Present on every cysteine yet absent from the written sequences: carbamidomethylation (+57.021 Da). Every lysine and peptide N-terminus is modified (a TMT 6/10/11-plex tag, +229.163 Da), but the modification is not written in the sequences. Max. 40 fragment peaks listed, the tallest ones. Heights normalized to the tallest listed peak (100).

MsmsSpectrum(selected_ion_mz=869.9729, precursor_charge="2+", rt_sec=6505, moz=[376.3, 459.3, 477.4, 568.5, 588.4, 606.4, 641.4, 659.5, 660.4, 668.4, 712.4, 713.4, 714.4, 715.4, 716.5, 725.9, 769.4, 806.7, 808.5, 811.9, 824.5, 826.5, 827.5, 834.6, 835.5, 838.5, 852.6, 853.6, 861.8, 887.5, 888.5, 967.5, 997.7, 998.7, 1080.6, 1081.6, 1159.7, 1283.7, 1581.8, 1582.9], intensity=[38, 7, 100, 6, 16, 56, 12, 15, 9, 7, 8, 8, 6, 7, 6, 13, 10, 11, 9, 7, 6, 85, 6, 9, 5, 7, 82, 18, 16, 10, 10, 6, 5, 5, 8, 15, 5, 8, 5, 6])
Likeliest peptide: NLSDIDQSFNK, secure, 99%
Mods: only the fixed ones | Formula: C70[13C]8H125N17[15N]2O25 | Precursor error: +0.5 ppm | Matched intensity: 33% | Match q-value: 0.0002 | Source protein: Serine-protein kinase ATM (ATM, Q13315) | Location: 2994-3004 | Protein's organism: Homo sapiens | Precursor neutral mass: 1737.931 Da | Order not fixed by the main ion series: N1-D4, Q7-N10
Ion assignments:
376.3	y1
852.6	y5
967.5	y6
1080.6	y7
659.5	b4
887.5	b6
834.6	y5-H2O
641.4	b4-H2O
997.7	b7-H2O
861.8	precursor-NH3++
853.6	y5 M+1

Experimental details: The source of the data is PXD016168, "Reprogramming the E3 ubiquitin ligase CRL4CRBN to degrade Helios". Sample origin: Homo sapiens. Recorded for this sample: run type: fraction series; strain: Jurkat; material: cells; health: T-cell acute lymphoblastic leukemia cell line; time: 4 hours; tmt channels: vehicle (DMSO) x3, ALV1 1 µM, ALV2 1 µM; fraction: 20. The protein sample was treated with trypsin for digestion. Recorded with CID fragmentation (instrument: Orbitrap Fusion Lumos). Expect fragment mass errors of up to 0.5 m/z.